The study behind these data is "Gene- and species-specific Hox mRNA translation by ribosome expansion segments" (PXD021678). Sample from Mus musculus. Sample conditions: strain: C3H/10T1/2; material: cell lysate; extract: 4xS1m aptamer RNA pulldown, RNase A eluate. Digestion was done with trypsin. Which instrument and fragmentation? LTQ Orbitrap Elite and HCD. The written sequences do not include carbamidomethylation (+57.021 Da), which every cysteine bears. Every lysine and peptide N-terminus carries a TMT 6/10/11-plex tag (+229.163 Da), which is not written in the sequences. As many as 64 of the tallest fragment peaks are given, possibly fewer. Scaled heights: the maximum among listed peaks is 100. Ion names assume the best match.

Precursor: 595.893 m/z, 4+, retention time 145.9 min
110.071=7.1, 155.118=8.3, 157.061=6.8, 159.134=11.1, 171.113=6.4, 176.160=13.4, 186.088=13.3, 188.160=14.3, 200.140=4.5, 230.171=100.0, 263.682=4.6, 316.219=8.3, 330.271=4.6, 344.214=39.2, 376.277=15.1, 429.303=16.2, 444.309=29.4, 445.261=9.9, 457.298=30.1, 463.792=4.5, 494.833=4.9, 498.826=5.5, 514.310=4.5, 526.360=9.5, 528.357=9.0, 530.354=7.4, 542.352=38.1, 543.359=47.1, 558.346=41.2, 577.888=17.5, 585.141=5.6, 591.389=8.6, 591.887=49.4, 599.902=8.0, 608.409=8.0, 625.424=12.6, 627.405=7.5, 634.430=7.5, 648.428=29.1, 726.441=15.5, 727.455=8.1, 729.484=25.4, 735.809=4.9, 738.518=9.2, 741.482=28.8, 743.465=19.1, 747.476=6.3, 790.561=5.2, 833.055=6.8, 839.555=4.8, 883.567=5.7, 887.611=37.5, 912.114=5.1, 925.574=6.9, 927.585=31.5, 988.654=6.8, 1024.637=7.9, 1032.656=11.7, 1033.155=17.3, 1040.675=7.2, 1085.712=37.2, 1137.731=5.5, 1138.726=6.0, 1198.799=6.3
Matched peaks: y1 +K = 376.277, y3 +GK = 790.561, y4 +P = 887.611, y4++ = 444.309, y5 +T = 988.654, y5++ = 494.833, y6 +P = 1085.712, y6++ = 543.359, y7 +I = 1198.799, y7++ = 599.902, y11++ = 912.114, y11+++ = 608.409, b1 +N = 344.214, b2 +I = 457.298, b3 +T = 558.346, b5 +PA = 726.441, b6++ +K = 542.352, b7++ +V = 591.887, b8++ +I = 648.428, b10++ +PT = 747.476, a1 = 316.219, a2 = 429.303, a3 = 530.354, precursor-H2O++++ = 591.389, int. PAK = 526.360, int. PAKV = 625.424, int. TPAK = 627.405, whole tag = 230.171
Matches:
1. NITPAKVIPTPGKK, probability 99%
Modifications: only the fixed ones | Theoretical neutral mass: 2379.5389 Da | Bonds covered: 11 of 13 | Organism: Mus musculus | Precursor neutral mass: 2379.543 Da